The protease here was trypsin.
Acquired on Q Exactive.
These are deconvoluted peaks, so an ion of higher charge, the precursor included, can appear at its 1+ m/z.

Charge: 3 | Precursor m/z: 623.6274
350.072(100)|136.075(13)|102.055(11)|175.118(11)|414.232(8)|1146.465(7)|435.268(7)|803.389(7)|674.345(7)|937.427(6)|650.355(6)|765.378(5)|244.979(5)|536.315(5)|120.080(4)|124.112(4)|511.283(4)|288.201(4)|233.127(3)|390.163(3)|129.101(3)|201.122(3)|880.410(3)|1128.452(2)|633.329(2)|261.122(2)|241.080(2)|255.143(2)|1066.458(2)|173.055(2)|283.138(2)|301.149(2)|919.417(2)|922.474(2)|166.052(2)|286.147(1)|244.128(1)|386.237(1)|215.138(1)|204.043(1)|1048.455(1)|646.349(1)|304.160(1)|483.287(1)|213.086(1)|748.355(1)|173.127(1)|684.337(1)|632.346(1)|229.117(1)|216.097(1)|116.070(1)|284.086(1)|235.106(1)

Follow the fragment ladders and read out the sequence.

The neutral mass of the precursor (m/z 623.6274, 3+) is 1867.860 Da.

y series, read from the C-terminus, beginning at water plus a proton (19.018):
y1 175.118: +156.100 = R
y2 288.201: +113.083 = L/I
y3 435.268: +147.067 = F
y4 536.315: +101.047 = T
y5 650.355: +114.040 = N
y6 765.378: +115.023 = D
y7 880.410: +115.032 = D
y8 937.427: +57.017 = G
Gap between the last y ion and the whole peptide (MH+): 931.44 = a stretch of undetermined residues

b series, N-terminal residue first, counted from a proton (1.007):
b ion 301.149: +300.142 = a gap that fits H + Y, or N + W (order open)
b ion 414.232: +113.083 = L/I
b ion 511.283: +97.051 = P
b ion 674.345: +163.062 = Y
b ion 803.389: +129.044 = E

Given the precursor mass, the b ion at 803.389 and the y ion at 937.427 break bonds that are 129.06 apart: E

The steps fix <300.142>LPYEEGDDNTFLR, where a mass stands for residues that they leave open. L = Leu or Ile.

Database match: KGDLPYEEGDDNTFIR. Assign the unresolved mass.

KGD weighs 300.143, for the gap of 300.142.
Peptide mass: 1867.859 Da (calculated).

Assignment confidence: 99%
Peaks accounted for: 136.075 (Imm-Y), 102.055 (Imm-E), 175.118 (y1), 414.232 (b4), 435.268 (y3), 803.389 (b7), 674.345 (b6), 937.427 (y8), 650.355 (y5), 765.378 (y6), 536.315 (y4), 120.080 (Imm-F), 511.283 (b5), 288.201 (y2), 390.163 (int. PYE), 880.410 (y7), 633.329 (y5-NH3), 283.138 (b3-H2O), 301.149 (b3), 919.417 (y8-H2O), 386.237 (a4), 1048.455 (y9-H2O), 646.349 (a6), 483.287 (a5), 748.355 (y6-NH3), 632.346 (y5-H2O)